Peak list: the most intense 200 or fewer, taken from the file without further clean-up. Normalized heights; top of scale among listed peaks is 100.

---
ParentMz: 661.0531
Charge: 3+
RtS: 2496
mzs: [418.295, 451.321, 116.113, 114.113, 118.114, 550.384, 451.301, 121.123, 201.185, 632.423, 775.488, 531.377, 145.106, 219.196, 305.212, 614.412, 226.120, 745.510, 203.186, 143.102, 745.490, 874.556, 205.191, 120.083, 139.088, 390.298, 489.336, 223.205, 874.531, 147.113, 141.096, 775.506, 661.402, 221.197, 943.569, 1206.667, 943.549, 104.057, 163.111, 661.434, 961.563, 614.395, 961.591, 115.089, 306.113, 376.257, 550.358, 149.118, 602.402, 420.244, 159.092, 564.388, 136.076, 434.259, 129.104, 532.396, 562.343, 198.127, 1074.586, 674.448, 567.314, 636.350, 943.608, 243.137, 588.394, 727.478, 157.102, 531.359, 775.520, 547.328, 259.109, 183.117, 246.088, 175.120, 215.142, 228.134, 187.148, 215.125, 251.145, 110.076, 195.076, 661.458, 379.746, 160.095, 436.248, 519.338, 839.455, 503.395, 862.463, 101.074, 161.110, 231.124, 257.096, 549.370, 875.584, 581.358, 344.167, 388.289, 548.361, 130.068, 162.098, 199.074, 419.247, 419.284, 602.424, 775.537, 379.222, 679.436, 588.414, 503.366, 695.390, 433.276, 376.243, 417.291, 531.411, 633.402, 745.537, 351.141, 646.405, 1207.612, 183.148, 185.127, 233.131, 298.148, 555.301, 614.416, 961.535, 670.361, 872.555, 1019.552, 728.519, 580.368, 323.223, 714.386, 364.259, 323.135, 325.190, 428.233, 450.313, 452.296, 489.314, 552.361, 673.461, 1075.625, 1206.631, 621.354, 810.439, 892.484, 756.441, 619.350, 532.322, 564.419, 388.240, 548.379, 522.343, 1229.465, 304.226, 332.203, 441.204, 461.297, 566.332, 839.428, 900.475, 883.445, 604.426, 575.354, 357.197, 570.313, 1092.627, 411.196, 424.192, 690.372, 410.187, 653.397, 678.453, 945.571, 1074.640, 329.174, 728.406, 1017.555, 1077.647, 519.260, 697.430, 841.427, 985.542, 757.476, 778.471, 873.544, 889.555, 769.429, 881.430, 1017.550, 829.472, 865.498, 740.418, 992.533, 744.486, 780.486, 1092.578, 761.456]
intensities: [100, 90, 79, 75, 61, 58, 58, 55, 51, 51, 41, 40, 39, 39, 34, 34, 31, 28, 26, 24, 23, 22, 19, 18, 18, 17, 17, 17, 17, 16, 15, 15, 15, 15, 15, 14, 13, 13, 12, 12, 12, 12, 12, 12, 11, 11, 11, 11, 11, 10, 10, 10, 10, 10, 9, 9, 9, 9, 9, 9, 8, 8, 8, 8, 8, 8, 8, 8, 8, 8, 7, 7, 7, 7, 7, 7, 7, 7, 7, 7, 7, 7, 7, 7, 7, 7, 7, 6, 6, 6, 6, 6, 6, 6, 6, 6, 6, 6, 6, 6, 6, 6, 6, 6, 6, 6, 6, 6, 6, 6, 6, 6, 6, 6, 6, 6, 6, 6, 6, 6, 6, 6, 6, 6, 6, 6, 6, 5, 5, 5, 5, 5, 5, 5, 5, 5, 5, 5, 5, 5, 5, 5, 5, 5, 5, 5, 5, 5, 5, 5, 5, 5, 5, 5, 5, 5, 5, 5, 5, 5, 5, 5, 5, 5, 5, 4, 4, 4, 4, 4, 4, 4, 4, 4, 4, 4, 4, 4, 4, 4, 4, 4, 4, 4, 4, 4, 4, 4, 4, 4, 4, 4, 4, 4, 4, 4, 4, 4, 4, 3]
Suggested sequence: (+304.21)-ILTLESMNPQVK(+304.21) (99%)
Mods: an iTRAQ 8-plex tag on the N-terminus and an iTRAQ 8-plex tag on K12
Chemical formula: C74[13C]14H153N21[15N]2O25S
Theoretical neutral mass: 1980.1539 Da
Mass error: -8.3 ppm
Matched intensity: 34%
Organism: Felis catus
Labelled peaks:
418.295  b1
451.321  y1
116.113  reporter ion
114.113  reporter ion
118.114  reporter ion
550.384  y2
632.423  b3
531.377  b2
305.212  whole tag
614.412  b3-H2O
745.510  b4
874.556  b5
390.298  a1
775.506  y4
943.569  b6-H2O
1206.667  b8
961.591  b6
379.746  y4-NH3(2+)
503.395  a2
604.426  a3
1092.627  b7
678.453  y3
889.555  y5

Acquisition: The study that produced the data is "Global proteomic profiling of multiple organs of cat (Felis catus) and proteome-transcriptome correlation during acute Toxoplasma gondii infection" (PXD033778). The sample material stems from Felis catus. Sample conditions: time: 7 days post-infection. Enzyme used for proteolysis: trypsin. Analysis was carried out on TripleTOF 5600.